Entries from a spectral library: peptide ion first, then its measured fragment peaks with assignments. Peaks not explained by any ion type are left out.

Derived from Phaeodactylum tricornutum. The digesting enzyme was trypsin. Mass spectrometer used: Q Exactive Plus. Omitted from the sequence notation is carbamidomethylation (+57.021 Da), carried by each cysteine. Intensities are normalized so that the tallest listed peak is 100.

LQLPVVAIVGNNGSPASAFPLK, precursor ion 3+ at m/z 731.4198
157.132  9.8 int. AI-28
159.076  5.4 int. AS
169.096  9.3 int. PA
169.133  9.1 int. PV-28
171.113  7.1 int. VA
183.148  7.2 int. LP-28
185.091  8.1 int. SP
185.128  9.6 int. AI
185.163  8.9 int. IV-28
197.128  32.4 int. PV
211.142  11.3 int. LP
213.159  5.7 int. IV
225.122  9.1 b2-17
242.148  100.0 b2
260.196  9.2 y2
296.194  17.8 int. PVV
339.239  8.0 y3-18
341.220  4.5 int. AIVG
355.233  8.6 b3
357.248  59.1 y3
367.231  43.5 int. PVVA
409.279  4.7 int. LPVV
415.740  10.7 y8^2+
474.234  7.7 int. PASAF
480.316  29.7 int. PVVAI
504.316  10.3 y4
650.426  5.9 b6
662.385  20.5 y6
721.457  25.6 b7
733.423  8.3 y7
830.475  63.5 y8
974.523  27.5 y10
1259.633  17.2 y13
Estimated confidence: 99%

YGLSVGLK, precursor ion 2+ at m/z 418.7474
72.081  11.9 V immonium
84.081  3.7 K-17 immonium
86.097  26.0 L/I immonium
129.102  6.4 y1-18
130.086  4.3 y1-17
136.075  100.0 Y immonium
143.117  3.1 int. GL-28
147.112  10.0 y1
159.112  1.3 int. SV-28
171.112  1.8 int. GL
173.128  1.8 int. LS-28
187.107  2.0 int. SV
193.097  5.9 a2
201.123  1.2 int. LS
221.091  8.2 b2
240.133  1.8 int. GLS-18
244.128  4.1 int. SVG
258.144  2.5 int. GLS
260.196  4.0 y2
317.217  11.4 y3
357.212  1.9 int. GLSV
416.286  4.9 y4
503.317  9.8 y5
616.401  4.6 y6
673.422  15.8 y7
Estimated confidence: 99%